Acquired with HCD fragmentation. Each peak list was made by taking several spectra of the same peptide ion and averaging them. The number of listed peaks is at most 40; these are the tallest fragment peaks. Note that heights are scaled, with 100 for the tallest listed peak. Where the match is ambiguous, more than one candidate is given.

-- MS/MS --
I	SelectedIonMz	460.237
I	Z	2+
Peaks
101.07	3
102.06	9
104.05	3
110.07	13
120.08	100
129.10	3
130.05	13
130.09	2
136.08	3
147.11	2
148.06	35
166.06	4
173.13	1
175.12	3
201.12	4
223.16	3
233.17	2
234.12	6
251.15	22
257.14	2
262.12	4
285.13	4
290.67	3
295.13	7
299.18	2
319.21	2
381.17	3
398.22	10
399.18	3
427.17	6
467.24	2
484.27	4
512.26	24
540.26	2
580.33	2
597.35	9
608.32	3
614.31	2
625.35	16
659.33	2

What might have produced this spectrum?
LHFNLFE (99%)

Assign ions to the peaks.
{"120.08": "immonium F", "148.06": "y(1)+", "512.26": "b(4)+", "251.15": "b(2)+", "625.35": "b(5)+", "130.05": "y(1)-H2O+", "110.07": "immonium H", "398.22": "b(3)+", "102.06": "immonium E", "597.35": "a(5)+", "295.13": "y(2)+", "234.12": "int(FN-CO)", "484.27": "a(4)+", "262.12": "int(FN)", "285.13": "int(HF)", "223.16": "a(2)+", "399.18": "int(HFN)", "608.32": "b(5)-NH3+", "257.14": "int(HF-CO)"}

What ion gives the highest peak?
m/z 120.08 is immonium F: the immonium ion of phenylalanine.